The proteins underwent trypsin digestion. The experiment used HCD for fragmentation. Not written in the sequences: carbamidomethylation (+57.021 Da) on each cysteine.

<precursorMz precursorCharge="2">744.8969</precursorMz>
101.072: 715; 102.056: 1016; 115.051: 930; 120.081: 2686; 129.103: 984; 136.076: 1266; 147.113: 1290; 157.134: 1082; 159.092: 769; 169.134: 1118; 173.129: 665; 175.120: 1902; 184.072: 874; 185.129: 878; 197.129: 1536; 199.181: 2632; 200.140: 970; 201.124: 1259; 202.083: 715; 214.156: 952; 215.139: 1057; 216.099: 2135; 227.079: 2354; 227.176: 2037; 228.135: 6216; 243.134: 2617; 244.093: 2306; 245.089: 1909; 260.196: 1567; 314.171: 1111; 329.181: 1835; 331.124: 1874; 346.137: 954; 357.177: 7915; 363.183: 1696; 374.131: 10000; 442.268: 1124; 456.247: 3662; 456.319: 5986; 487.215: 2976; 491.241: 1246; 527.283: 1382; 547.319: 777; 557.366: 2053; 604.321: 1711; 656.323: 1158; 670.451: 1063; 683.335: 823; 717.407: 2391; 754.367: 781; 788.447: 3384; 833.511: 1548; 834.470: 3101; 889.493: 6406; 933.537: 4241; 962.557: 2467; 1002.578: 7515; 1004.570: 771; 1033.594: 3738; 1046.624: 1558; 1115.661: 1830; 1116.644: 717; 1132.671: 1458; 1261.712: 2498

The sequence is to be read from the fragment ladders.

The 2+ precursor at m/z 744.8969 corresponds to a neutral mass of 1487.779 Da.

y series, C-terminal residue first, counted from water plus a proton (19.018):
y1 175.120: +156.102 = R
y3 363.183: +188.063 = tentatively G + M, or S + T, order unknown
y4 491.241: +128.058 = Q
y5 604.321: +113.080 = L/I
y6 717.407: +113.086 = L/I
y7 788.447: +71.040 = A
y8 889.493: +101.046 = T
y9 1002.578: +113.085 = L/I
y10 1115.661: +113.083 = L/I
Final y -> MH+: 373.13 = unidentified residues

b series (read from the N-terminus; start 1.007, a proton):
b2 245.089: +244.082 = tentatively D + E, or M(+15.99) + P, order unknown
b3 374.131: +129.042 = E
b4 487.215: +113.084 = L/I

Sequence with mass gaps: (244.082 Da)ELLTALLQ(188.063 Da)R. Each L may be isoleucine.

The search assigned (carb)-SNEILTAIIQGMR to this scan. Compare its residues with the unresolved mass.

(carb)-SN accounts for the 244.082 gap (calc. 244.081).
GM accounts for the 188.063 gap (calc. 188.062).
The whole peptide comes to 1487.777 Da, against 1487.779 measured.

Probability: 0.99
Fragment assignments:
101.072	Q immonium
102.056	E immonium
175.120	y1
227.079	b2-H2O
245.089	b2
346.137	a3
357.177	internal NEI
363.183	y3
374.131	b3
487.215	b4
491.241	y4
604.321	y5
683.335	b6-H2O
717.407	y6
754.367	b7-H2O
788.447	y7
889.493	y8
1002.578	y9
1115.661	y10